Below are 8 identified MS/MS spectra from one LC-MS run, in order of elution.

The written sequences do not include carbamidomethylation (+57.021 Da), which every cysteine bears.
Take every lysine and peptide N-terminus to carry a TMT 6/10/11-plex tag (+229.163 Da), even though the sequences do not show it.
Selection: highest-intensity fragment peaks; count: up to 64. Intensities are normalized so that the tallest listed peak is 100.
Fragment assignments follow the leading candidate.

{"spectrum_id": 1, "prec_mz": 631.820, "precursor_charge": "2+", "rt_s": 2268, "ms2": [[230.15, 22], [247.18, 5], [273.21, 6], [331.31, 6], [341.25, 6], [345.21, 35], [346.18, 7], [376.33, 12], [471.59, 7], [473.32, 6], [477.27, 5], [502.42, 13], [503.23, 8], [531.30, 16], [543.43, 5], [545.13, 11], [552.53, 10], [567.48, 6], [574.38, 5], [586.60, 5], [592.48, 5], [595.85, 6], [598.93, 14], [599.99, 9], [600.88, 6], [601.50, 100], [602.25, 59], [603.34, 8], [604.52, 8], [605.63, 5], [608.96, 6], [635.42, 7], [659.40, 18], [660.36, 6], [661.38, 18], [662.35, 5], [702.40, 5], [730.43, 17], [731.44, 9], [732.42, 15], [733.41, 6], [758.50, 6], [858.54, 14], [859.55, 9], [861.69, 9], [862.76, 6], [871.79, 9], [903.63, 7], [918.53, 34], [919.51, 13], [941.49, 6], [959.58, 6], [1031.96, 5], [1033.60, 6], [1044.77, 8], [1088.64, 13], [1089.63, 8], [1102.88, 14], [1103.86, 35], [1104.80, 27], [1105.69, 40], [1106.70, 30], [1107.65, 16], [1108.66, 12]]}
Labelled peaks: 661.38 -> y6, 331.31 -> y6++, 732.42 -> y7, 918.53 -> y8, 345.21 -> b1, 531.30 -> b2, 659.40 -> b4, 730.43 -> b5, 858.54 -> b6, 959.58 -> b7, 1088.64 -> b8, 941.49 -> b7-H2O, 574.38 -> a3, 702.40 -> a5, 660.36 -> b4 isotope, 662.35 -> y6 isotope, 731.44 -> b5 isotope, 733.41 -> y7 isotope, 859.55 -> b6 isotope, 919.51 -> y8 isotope, 1089.63 -> b8 isotope
Proposed sequence: DWAGAQTER
Match confidence: 0.99
Next best: -
Calculated mass: 1261.6254 Da
Matched intensity: 31%
Protein's organism: Pelagomonas calceolata

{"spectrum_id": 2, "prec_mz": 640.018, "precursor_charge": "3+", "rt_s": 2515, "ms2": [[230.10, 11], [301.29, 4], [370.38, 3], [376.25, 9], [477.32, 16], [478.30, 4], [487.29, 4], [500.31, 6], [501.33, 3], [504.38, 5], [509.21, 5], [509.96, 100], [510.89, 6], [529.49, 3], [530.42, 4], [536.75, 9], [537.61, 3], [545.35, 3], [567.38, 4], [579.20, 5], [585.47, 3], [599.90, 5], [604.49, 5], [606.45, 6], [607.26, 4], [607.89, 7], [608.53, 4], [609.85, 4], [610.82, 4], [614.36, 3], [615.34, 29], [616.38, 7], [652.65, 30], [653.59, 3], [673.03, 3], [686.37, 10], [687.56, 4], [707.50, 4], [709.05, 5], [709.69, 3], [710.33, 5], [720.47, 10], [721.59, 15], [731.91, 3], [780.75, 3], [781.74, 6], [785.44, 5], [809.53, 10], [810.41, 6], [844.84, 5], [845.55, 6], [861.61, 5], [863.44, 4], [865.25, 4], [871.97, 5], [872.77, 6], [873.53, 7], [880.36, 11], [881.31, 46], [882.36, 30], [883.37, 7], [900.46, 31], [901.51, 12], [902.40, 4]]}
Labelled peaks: 376.25 -> y1, 477.32 -> y2, 606.45 -> y3, 720.47 -> y4, 509.96 -> y7++, 567.38 -> y8++, 652.65 -> y10++, 809.53 -> y13++, 301.29 -> b1, 500.31 -> b3, 615.34 -> b4, 686.37 -> b5, 785.44 -> b6, 900.46 -> b7, 599.90 -> b10++, 721.59 -> b12++, 478.30 -> y2 isotope, 616.38 -> b4 isotope, 687.56 -> b5 isotope, 901.51 -> b7 isotope
Proposed sequence: AAQDAVDAARNETK
Match confidence: 0.99
Next best: -
Calculated mass: 1917.0321 Da
Matched intensity: 53%
Protein's organism: Pelagomonas calceolata

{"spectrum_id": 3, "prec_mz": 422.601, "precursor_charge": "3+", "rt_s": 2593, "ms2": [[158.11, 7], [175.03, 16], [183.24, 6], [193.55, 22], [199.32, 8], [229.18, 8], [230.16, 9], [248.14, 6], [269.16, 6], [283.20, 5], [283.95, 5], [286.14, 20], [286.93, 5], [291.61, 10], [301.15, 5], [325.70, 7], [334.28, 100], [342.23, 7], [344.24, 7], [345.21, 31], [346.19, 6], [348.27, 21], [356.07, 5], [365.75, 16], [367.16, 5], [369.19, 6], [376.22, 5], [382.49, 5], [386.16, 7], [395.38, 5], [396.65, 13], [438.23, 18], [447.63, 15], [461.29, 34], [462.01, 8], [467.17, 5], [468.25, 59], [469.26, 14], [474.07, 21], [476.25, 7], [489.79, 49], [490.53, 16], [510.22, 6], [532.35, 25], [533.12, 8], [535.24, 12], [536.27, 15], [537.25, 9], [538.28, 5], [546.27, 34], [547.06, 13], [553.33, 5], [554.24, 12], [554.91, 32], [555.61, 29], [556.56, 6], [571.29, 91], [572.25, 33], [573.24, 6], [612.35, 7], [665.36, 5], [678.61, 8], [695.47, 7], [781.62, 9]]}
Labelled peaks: 175.03 -> y1, 345.21 -> y3, 474.07 -> y4, 571.29 -> y5, 286.14 -> y5++, 386.16 -> b1, 193.55 -> b1++, 291.61 -> b3++, 695.47 -> b4, 348.27 -> b4++, 396.65 -> b5++, 461.29 -> b6++, 489.79 -> b7++, 546.27 -> b8++, 468.25 -> b2-NH3, 554.24 -> a3 or y5-NH3, 469.26 -> b2-NH3 isotope, 572.25 -> y5 isotope
Proposed sequence: RVPIPEGLR
Match confidence: 0.99
Next best: -
Calculated mass: 1264.7818 Da
Matched intensity: 49%

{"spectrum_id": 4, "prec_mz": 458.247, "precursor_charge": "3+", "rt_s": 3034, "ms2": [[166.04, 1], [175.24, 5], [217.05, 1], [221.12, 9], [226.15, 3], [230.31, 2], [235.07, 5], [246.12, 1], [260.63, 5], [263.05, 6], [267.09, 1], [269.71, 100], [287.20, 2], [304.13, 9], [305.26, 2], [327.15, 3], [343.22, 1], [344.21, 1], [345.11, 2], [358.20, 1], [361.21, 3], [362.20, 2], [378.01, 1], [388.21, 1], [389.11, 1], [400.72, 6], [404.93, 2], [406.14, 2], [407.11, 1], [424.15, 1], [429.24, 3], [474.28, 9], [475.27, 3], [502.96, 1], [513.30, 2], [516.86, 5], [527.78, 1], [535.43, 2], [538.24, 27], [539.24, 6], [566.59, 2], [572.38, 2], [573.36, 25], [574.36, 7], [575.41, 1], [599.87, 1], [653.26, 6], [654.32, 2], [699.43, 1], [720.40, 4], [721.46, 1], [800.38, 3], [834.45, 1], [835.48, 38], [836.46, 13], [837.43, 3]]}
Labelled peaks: 175.24 -> y1, 304.13 -> y2, 221.12 -> y3++, 538.24 -> y4, 269.71 -> y4++, 653.26 -> y5, 327.15 -> y5++, 800.38 -> y6, 400.72 -> y6++, 361.21 -> b1, 474.28 -> b2, 573.36 -> b3, 720.40 -> b4, 835.48 -> b5, 260.63 -> y4-H2O++, 475.27 -> b2 isotope, 539.24 -> y4 isotope, 574.36 -> b3 isotope, 654.32 -> y5 isotope, 721.46 -> b4 isotope, 836.46 -> b5 isotope
Proposed sequence: MLVFDPHER
Match confidence: 0.99
Next best: -
Calculated mass: 1371.7172 Da
Matched intensity: 81%
Protein's organism: Pelagomonas calceolata

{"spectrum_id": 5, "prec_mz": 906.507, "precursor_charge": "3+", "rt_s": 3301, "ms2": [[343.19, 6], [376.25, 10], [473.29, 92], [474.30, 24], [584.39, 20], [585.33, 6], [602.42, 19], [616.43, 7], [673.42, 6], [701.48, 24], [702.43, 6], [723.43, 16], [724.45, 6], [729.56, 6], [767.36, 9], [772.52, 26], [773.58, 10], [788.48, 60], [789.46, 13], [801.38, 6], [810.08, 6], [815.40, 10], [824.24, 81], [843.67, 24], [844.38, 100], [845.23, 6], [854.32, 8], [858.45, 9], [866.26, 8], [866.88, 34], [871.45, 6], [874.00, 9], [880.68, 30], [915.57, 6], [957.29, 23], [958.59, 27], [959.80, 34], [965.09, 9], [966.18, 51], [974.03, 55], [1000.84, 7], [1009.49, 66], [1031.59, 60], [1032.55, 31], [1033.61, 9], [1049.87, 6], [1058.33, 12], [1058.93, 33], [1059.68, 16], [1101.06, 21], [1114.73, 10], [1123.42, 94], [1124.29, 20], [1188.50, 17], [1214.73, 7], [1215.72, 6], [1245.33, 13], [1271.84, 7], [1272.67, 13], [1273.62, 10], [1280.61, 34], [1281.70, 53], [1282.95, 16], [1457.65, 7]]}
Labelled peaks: 376.25 -> y1, 473.29 -> y2, 602.42 -> y3, 701.48 -> y4, 772.52 -> y5, 958.59 -> y6, 1272.67 -> y9, 844.38 -> y11++, 1188.50 -> y18++, 343.19 -> b1, 673.42 -> b5, 788.48 -> b6, 1031.59 -> b8, 723.43 -> b10++, 824.24 -> b12++, 880.68 -> b13++, 1009.49 -> b15++, 1058.93 -> b16++, 1123.42 -> b17++, 584.39 -> y3-H2O, 871.45 -> b13-H2O++, 474.30 -> y2 isotope, 585.33 -> y3-H2O isotope, 702.43 -> y4 isotope, 773.58 -> y5 isotope, 789.46 -> b6 isotope, 1032.55 -> b8 isotope, 1273.62 -> y9 isotope
Proposed sequence: LGSSVDQDGKSNIWAVEPK
Match confidence: 0.99
Next best: -
Calculated mass: 2716.5004 Da
Matched intensity: 61%
Protein's organism: Pelagomonas calceolata

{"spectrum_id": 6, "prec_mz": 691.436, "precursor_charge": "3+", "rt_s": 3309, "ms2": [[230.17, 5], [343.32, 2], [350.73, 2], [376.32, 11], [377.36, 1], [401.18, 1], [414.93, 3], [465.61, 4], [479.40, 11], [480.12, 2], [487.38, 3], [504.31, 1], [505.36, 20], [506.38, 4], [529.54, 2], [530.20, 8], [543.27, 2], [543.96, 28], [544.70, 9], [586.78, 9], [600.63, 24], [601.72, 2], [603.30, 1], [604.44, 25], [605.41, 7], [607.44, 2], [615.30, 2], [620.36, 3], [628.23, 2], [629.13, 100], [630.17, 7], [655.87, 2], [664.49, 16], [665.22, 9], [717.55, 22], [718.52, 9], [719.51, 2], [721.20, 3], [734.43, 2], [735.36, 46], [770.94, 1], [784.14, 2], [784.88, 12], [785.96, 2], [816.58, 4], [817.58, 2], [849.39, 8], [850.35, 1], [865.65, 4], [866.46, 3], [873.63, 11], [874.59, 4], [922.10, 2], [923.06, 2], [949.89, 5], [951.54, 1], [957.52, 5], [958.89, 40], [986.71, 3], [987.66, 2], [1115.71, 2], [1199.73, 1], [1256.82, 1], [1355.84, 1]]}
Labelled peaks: 376.32 -> y1, 505.36 -> y2, 604.44 -> y3, 717.55 -> y4, 816.58 -> y5, 873.63 -> y6, 986.71 -> y7, 1115.71 -> y8, 865.65 -> y11++, 343.32 -> b1, 414.93 -> b3++, 957.52 -> b4, 479.40 -> b4++, 543.96 -> b5++, 600.63 -> b6++, 1256.82 -> b7, 629.13 -> b7++, 1355.84 -> b8, 735.36 -> b9++, 784.88 -> b10++, 849.39 -> b11++, 487.38 -> y2-H2O, 377.36 -> y1 isotope, 506.38 -> y2 isotope, 605.41 -> y3 isotope, 718.52 -> y4 isotope, 817.58 -> y5 isotope, 874.59 -> y6 isotope, 987.66 -> y7 isotope
Proposed sequence: IKQEELGVLVEK
Match confidence: 0.99
Next best: -
Calculated mass: 2071.2861 Da
Matched intensity: 70%

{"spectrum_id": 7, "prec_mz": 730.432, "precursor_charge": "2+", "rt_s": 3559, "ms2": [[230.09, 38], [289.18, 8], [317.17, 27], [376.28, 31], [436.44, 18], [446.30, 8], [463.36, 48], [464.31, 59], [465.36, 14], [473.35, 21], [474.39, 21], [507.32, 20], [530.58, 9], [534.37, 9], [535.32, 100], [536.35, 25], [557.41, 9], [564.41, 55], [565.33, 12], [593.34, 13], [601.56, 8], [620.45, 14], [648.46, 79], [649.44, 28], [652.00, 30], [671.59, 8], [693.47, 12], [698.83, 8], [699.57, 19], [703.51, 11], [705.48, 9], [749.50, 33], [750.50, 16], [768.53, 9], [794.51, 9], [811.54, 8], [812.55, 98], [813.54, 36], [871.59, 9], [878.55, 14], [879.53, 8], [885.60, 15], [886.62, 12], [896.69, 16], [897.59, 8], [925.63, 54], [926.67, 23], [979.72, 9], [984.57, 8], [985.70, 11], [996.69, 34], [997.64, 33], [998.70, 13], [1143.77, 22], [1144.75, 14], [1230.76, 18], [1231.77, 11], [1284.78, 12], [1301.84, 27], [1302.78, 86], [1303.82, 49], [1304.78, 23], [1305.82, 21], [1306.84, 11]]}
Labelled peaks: 376.28 -> y1, 463.36 -> y2, 564.41 -> y3, 812.55 -> y5, 925.63 -> y6, 996.69 -> y7, 1143.77 -> y8, 317.17 -> b1, 464.31 -> b2, 535.32 -> b3, 648.46 -> b4, 749.50 -> b5, 896.69 -> b6, 693.47 -> y4-H2O, 794.51 -> y5-H2O, 878.55 -> b6-H2O, 289.18 -> a1, 436.44 -> a2, 507.32 -> a3, 620.45 -> a4, 979.72 -> y7-NH3 or b7-H2O, 465.36 -> b2 isotope, 536.35 -> b3 isotope, 565.33 -> y3 isotope, 649.44 -> b4 isotope, 750.50 -> b5 isotope, 813.54 -> y5 isotope, 897.59 -> b6 isotope, 926.67 -> y6 isotope, 1144.75 -> y8 isotope
Proposed sequence: SFALTFTSK
Match confidence: 0.99
Next best: -
Calculated mass: 1458.8488 Da
Matched intensity: 61%

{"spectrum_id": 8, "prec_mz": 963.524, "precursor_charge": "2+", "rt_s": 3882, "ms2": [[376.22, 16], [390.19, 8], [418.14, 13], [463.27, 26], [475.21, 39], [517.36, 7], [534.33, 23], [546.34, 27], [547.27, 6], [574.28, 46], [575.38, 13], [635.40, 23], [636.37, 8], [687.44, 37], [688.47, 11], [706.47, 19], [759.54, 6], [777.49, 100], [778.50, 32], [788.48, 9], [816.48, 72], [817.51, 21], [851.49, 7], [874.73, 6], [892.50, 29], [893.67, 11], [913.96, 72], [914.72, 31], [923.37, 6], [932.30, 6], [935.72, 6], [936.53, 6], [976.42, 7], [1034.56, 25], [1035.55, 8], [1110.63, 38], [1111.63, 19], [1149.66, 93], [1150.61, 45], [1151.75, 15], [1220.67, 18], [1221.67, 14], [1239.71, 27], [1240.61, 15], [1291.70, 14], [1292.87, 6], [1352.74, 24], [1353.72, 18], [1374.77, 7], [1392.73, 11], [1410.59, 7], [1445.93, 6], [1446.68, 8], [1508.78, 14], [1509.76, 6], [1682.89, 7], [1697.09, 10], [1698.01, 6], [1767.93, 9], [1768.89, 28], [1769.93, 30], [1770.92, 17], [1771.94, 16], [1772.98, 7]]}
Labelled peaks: 376.22 -> y1, 463.27 -> y2, 534.33 -> y3, 635.40 -> y4, 706.47 -> y5, 777.49 -> y6, 892.50 -> y7, 1110.63 -> y9, 1239.71 -> y10, 1352.74 -> y11, 1508.78 -> y13, 418.14 -> b2, 475.21 -> b3, 574.28 -> b4, 687.44 -> b5, 816.48 -> b6, 1034.56 -> b8, 1149.66 -> b9, 1220.67 -> b10, 1291.70 -> b11, 1392.73 -> b12, 517.36 -> y3-NH3, 759.54 -> y6-H2O, 1374.77 -> b12-H2O, 390.19 -> a2, 546.34 -> a4, 788.48 -> a6, 575.38 -> b4 isotope, 636.37 -> y4 isotope, 778.50 -> y6 isotope, 817.51 -> b6 isotope, 893.67 -> y7 isotope, 1035.55 -> b8 isotope, 1111.63 -> y9 isotope, 1150.61 -> b9 isotope, 1240.61 -> y10 isotope, 1292.87 -> b11 isotope, 1353.72 -> y11 isotope, 1509.76 -> y13 isotope
Proposed sequence: GMGVLEFADAATASK
Match confidence: 0.99
Next best: -
Calculated mass: 1925.0334 Da
Matched intensity: 74%

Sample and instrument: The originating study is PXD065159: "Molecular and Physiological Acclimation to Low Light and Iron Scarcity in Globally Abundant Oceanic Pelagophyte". The sample was obtained from Pelagomonas calceolata. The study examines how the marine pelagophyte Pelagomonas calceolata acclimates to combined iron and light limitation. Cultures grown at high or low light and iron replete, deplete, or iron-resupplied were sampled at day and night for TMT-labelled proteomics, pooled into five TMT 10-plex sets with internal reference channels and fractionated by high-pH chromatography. Proteins were digested with trypsin. The peptide ions were fragmented by CID; the mass spectrometer was LTQ Orbitrap Velos. Fragment masses are of low resolution, good to about 0.5 m/z.